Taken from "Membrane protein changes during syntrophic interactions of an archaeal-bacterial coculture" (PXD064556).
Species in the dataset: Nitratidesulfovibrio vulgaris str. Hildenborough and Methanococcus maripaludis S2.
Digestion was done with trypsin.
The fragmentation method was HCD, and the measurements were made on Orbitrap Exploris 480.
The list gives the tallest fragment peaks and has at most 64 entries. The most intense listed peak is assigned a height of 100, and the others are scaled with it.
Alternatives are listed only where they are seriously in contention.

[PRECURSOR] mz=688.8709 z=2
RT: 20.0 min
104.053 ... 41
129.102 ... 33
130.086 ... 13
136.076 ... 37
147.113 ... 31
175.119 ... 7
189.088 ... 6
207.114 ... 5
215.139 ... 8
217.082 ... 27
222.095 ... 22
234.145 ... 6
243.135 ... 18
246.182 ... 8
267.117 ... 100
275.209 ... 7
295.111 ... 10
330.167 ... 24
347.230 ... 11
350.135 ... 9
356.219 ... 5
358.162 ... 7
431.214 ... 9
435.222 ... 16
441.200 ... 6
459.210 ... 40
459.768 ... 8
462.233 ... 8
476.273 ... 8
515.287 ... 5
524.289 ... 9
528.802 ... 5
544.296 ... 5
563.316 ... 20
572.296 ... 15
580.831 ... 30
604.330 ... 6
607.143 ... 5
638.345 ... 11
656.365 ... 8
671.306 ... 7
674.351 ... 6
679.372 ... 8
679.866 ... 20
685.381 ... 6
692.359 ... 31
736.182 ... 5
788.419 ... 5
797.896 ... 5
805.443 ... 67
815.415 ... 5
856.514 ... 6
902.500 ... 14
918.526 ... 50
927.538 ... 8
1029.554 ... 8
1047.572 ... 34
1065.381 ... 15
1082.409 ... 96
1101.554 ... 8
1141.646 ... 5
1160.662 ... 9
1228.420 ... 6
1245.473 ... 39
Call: TDLEILEKSNSK, uncertain; or TDLELLEKSNSK, uncertain
I/L variants: identical fragment masses.
Explained peaks (first sequence):
- y1-H2O, 129.102
- y1-NH3, 130.086
- y1, 147.113
- a2, 189.088
- internal LE-CO, 215.139
- b2, 217.082
- y2, 234.145
- internal LE, 243.135
- b3, 330.167
- internal LEI, 356.219
- internal DLE, 358.162
- a4, 431.214
- y4, 435.222
- b4-H2O, 441.200
- b4, 459.210
- y8++, 459.768
- y9-H2O++, 515.287
- y9++, 524.289
- a5, 544.296
- y5, 563.316
- b5, 572.296
- y10++, 580.831
- y11++, 638.345
- y6-H2O, 674.351
- precursor-H2O++, 679.866
- b6, 685.381
- y6, 692.359
- y7-NH3, 788.419
- y7, 805.443
- y8, 918.526
- b9, 1029.554
- y9, 1047.572
- y10, 1160.662